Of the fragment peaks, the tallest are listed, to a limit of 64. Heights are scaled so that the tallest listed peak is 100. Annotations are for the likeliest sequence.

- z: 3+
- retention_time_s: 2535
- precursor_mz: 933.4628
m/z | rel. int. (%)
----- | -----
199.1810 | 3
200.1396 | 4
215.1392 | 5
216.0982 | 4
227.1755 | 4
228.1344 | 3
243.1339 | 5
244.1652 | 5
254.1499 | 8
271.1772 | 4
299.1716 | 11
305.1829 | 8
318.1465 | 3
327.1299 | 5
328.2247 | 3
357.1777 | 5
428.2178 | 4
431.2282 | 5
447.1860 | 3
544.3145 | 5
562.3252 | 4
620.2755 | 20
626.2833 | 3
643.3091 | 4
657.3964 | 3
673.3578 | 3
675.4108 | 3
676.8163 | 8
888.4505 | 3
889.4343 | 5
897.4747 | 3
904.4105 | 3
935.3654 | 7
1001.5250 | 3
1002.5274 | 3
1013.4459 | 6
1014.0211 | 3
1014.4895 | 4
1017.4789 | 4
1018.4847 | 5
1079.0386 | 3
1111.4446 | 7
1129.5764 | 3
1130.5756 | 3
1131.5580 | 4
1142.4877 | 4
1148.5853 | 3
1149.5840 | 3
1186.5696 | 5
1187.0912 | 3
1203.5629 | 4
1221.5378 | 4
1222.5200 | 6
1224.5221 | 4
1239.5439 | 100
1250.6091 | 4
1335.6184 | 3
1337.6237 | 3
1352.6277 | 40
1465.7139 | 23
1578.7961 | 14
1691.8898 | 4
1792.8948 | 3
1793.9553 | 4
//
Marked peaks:
| m/z | ion |
|---|---|
| 1239.5439 | y10 |
| 1352.6277 | y11 |
| 1465.7139 | y12 |
| 620.2755 | y10^2 |
| 1578.7961 | y13 |
| 299.1716 | b3 |
| 676.8163 | y11^2 |
| 305.1829 | y3 |
| 1222.5200 | y10-NH3 |
| 1013.4459 | y8 |
| 243.1339 | internal-IE |
| 215.1392 | internal-TL |
| 357.1777 | internal-NIE |
| 227.1755 | internal-LL |
| 1691.8898 | y14 |
| 1221.5378 | y10-H2O |
| 200.1396 | internal-NI-CO |
| 271.1772 | a3 |
| 643.3091 | b6 |
| 1142.4877 | y9 |
| 216.0982 | internal-NT |
| 1250.6091 | y21^2 |
| 428.2178 | b4 |
| 1203.5629 | b11-NH3 |
| 228.1344 | internal-NI |
| 1335.6184 | y11-NH3 |
| 199.1810 | internal-LL-CO |
| 328.2247 | internal-TLL |
| 1014.0211 | y17^2 |
| 626.2833 | b6-NH3 |
| 888.4505 | y15-NH3^2 |
ID: ANIENTESFTLLIIPEC(cam)NRYDTGK
Confidence: near certain
PTMs: carbamidomethylation on C17 | Matched intensity: 71% | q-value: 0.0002 | Order not fixed by the main ion series: A1-I3, N5-T6, S8-T10, C17-D21, T22-K24

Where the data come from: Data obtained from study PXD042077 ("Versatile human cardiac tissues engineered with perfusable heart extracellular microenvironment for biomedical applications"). The biological material was derived from Sus scrofa domesticus. Conditions of this sample: material: decellularized heart extracellular matrix hydrogel. Digestion: trypsin. Instrument used: Q Exactive HF. Fragmentation used: HCD.